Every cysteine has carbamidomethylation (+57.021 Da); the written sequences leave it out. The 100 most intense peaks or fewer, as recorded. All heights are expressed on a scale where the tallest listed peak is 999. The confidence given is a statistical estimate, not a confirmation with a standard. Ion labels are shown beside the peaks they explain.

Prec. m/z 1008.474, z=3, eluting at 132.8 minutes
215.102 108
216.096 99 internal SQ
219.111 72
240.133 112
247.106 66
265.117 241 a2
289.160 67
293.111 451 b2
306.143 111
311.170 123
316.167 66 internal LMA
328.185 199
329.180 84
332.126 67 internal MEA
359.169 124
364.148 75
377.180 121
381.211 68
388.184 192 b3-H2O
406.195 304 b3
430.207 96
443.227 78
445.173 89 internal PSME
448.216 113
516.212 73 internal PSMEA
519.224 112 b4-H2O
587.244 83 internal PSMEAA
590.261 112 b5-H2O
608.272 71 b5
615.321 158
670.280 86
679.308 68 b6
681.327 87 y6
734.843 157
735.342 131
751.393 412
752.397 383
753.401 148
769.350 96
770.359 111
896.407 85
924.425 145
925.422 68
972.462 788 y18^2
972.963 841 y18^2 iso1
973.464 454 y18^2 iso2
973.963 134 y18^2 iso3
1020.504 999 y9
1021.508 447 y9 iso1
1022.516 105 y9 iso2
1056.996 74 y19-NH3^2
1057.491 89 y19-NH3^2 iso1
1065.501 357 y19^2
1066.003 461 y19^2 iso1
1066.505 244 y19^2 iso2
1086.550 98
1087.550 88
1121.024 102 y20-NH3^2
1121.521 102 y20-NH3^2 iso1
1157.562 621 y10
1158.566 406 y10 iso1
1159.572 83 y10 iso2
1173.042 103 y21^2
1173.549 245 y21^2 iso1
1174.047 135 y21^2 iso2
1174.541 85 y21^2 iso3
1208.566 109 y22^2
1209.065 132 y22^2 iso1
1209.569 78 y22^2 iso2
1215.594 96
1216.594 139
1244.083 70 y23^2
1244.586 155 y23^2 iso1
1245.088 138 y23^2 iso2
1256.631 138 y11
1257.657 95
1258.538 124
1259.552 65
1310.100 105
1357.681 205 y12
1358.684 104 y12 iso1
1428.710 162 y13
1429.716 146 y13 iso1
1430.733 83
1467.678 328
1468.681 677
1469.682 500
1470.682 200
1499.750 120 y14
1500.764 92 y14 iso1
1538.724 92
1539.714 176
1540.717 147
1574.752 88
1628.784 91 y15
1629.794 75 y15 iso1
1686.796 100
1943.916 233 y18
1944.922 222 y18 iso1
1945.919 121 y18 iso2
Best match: EYLMAASQWPSMEAATVHPELNGATYR - 99%
Chemical formula: C133H199N35O42S2; Explained intensity: 63%; Neutral mass: 3022.400 Da; Residues whose order the peaks leave open: E1-Y2, S7-Q8, P10-M12, P19-L21, N22-R27

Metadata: This sample is of Sparus aurata origin. Recorded for this sample: material: skin mucus; treatment: hypoxia. Proteins were subjected to digestion with trypsin. Spectra were acquired on Q Exactive.